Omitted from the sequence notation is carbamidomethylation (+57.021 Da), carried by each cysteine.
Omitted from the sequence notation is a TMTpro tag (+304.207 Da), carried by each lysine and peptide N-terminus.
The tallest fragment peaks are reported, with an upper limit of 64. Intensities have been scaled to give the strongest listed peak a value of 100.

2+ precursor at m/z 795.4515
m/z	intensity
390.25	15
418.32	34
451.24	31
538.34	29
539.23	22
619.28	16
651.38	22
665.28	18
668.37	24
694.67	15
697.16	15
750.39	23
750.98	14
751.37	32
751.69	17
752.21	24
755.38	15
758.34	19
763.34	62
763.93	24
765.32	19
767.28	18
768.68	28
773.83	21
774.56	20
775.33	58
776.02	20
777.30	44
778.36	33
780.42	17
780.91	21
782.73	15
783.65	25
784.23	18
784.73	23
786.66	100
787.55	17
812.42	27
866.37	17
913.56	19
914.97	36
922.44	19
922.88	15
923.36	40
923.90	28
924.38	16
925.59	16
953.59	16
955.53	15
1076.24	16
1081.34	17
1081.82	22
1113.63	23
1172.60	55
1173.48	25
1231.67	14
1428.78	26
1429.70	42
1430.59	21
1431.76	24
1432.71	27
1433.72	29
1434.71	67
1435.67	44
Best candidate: LSCIGSPIVSPR
Assignment confidence: very strong
Competing matches: none
Modifications: only the fixed ones
Protein match: F-box only protein 5 (FBXO5, Q9UKT4)
Taxon: Homo sapiens
Stretches of unproven order: S2-C3, P7-V9, S10-R12
Interpreted peaks:
668.37 → y(6)
755.38 → y(7)
812.42 → y(8)
925.59 → y(9)
1172.60 → y(11)
418.32 → b(1)
665.28 → b(3)
922.44 → b(6)
1231.67 → b(9)
651.38 → y(6)-NH3
390.25 → a(1)
750.39 → a(4)
786.66 → p-H2O++
1173.48 → y(11) M+1

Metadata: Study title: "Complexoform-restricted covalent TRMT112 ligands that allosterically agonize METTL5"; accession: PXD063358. Sampled organism(s): Homo sapiens. Conditions of this sample: strain: Ramos; material: cells; extract: streptavidin enrichment of probe-labelled proteins (protein-directed ABPP); method: TMT multiplex, MS3, Orbitrap; multiplexed conditions: DMSO or competitors FWG-1A, FWG-1B, FWG-2A, FWG-2B (50 µM, 3 h) followed by alkyne probes FWG-3A, FWG-3B, FWG-4A, FWG-4B (10 µM, 1 h); fraction: 10. Protein cleavage by trypsin. MS2 fragmentation method: CID. MS2 resolution: low (0.5 m/z tolerance).